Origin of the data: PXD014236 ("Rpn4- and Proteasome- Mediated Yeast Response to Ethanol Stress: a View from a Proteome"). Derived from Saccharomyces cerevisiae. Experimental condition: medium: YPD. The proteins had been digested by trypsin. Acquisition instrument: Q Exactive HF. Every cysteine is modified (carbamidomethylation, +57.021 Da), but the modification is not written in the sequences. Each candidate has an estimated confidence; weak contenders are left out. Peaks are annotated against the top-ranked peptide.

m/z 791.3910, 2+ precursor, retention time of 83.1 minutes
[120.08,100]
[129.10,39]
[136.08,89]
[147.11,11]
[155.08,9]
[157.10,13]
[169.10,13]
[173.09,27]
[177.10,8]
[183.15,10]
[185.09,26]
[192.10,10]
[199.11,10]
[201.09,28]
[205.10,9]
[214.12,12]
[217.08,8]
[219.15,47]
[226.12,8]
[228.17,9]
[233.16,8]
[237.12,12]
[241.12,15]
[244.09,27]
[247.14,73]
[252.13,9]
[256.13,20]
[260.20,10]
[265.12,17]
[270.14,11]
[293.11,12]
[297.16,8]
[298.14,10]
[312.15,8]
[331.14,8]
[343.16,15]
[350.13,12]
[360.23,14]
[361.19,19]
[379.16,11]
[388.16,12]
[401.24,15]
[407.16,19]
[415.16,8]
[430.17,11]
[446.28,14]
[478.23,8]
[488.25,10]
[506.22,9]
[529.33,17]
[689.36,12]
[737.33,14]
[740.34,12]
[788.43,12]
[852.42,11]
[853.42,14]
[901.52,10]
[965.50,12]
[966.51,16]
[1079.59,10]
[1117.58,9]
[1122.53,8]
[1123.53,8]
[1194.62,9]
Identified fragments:
147.11	y1
260.20	y2
446.28	y3
689.36	y5
788.43	y6
901.52	y7
1117.58	y9
201.09	b2
129.10	y1-H2O
173.09	a2
343.16	int VNE
430.17	int NEW
136.08	imm Y
Call: AEYTSELVNEWIK, probability 99%
Mods: none
Elemental formula: C72H108N16O24
Calculated mass: 1580.7722 Da
Bond coverage: 8 of 12
Protein match: Ribosome quality control complex subunit 2 (RQC2, Q12532)
Organism: Saccharomyces cerevisiae
Precursor neutral mass: 1580.767 Da
Order taken from the database: A1-E2, Y3-T4, S5-E6, N9-E10